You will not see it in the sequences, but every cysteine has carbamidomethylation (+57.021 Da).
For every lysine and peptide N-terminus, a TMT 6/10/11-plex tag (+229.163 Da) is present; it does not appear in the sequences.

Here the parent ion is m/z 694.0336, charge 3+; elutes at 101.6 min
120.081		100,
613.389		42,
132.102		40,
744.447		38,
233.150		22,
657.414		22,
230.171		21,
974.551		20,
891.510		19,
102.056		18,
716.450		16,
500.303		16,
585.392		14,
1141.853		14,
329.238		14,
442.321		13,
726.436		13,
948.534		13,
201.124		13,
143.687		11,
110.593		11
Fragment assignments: 132.102 = y1, 233.150 = y2, 329.238 = b1, 442.321 = b2, 657.414 = b4, 744.447 = b5, 891.510 = b6, 726.436 = b5-H2O, 974.551 = b7-H2O, 716.450 = a5, 102.056 = imm E, 120.081 = imm F, 230.171 = intact tag
Putative peptide: VLTNSFTIGQEADIETL
Match probability: 0.90
Chemical formula: C89[13C]4H151N20[15N]O32 | Calculated mass: 2079.0939 Da | Precursor mass error: -7.1 ppm | Matched intensity: 73% | Cleavages seen: 7 of 16 | Precursor neutral mass: 2079.079 Da | Cleavage: one end was not made by the enzyme | Residues whose order the peaks leave open: T3-N4, T7-E15

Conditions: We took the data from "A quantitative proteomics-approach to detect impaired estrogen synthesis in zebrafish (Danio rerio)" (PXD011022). The material is from Danio rerio. Experimental condition: material: liver; time: 21 days exposure. The sample was digested using trypsin. Measurements were performed with Q Exactive as the instrument.